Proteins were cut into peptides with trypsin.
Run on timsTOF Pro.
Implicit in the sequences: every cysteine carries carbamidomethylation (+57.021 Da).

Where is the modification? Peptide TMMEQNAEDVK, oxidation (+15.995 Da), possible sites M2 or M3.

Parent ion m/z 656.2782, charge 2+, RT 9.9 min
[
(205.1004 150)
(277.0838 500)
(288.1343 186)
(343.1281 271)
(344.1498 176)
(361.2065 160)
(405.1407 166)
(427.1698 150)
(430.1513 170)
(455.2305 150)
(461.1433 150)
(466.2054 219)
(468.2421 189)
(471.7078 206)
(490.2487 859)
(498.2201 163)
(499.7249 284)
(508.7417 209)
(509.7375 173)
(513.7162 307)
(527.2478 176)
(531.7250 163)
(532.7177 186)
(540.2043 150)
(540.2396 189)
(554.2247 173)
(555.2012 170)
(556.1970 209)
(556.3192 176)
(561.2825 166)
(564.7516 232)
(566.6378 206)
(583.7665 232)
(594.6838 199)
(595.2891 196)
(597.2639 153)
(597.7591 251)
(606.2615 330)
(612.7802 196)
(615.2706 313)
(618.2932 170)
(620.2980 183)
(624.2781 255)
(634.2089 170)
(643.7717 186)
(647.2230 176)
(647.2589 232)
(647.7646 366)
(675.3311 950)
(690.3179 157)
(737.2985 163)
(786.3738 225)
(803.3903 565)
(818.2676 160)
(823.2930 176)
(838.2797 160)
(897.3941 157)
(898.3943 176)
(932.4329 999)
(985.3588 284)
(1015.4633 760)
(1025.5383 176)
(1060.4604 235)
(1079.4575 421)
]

Placement on M3 fits y9++ at 540.2396 and y9+ at 1079.4575; placement on M2 does not. Assigned site M3: TMM[Oxidation]EQNAEDVK.

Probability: 0.99
Peak identities:
a2+ 205.1004
y3+ 361.2065
int M[Oxidation]EQ 405.1407
y4+ 490.2487
y9-NH3++ 531.7250
y9++ 540.2396
y5+ 561.2825
precursor-CH4SO++ 624.2781
precursor-NH3++ 647.7646
y6+ 675.3311
y7-NH3+ 786.3738
y7+ 803.3903
y8+ 932.4329
y9-CH4SO+ 1015.4633
y9+ 1079.4575